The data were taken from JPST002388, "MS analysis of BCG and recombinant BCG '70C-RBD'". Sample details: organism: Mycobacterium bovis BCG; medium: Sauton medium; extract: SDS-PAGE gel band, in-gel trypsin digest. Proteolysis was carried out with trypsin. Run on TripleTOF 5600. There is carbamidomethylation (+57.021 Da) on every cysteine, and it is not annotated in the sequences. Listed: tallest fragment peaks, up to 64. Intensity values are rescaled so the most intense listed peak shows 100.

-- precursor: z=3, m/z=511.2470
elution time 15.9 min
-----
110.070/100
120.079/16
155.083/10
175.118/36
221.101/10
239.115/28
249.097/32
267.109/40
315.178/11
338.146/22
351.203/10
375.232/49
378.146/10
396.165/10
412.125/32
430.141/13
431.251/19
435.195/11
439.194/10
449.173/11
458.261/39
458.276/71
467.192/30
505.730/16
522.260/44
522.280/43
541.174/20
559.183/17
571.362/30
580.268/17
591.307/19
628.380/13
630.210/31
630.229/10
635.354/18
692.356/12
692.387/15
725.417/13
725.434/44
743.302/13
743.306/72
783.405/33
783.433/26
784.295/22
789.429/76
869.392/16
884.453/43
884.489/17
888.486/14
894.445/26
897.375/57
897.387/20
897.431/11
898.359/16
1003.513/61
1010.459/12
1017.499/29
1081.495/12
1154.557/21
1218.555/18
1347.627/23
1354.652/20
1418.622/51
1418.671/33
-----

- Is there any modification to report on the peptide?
  Yes, it is modified: dioxidation on M6 and oxidation on M10.

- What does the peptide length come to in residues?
  Residues: 13.

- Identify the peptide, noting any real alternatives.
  {"IAEHEM[+31.9898]PGLM[+15.9949]SLR": "90%"}

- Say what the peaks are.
  110.070 -> Imm-H, 175.118 -> y1, 338.146 -> internal AEH, 375.232 -> y3, 412.125 -> internal HEM[+31.9898]-H2O, 430.141 -> internal HEM[+31.9898], 458.276 -> y4-CH4SO, 467.192 -> internal AEHE, 505.730 -> b9++, 522.280 -> y4, 559.183 -> internal EHEM[+31.9898], 571.362 -> y5-CH4SO, 580.268 -> b5, 628.380 -> y6-CH4SO, 635.354 -> y5, 692.387 -> y6, 725.434 -> y7-CH4SO, 743.302 -> b6, 789.429 -> y7, 869.392 -> a8, 897.375 -> b8, 1010.459 -> b9, 1017.499 -> y9-CH4SO, 1081.495 -> y9, 1154.557 -> y10-CH4SO, 1218.555 -> y10, 1347.627 -> y11, 1354.652 -> y12-CH4SO, 1418.622 -> y12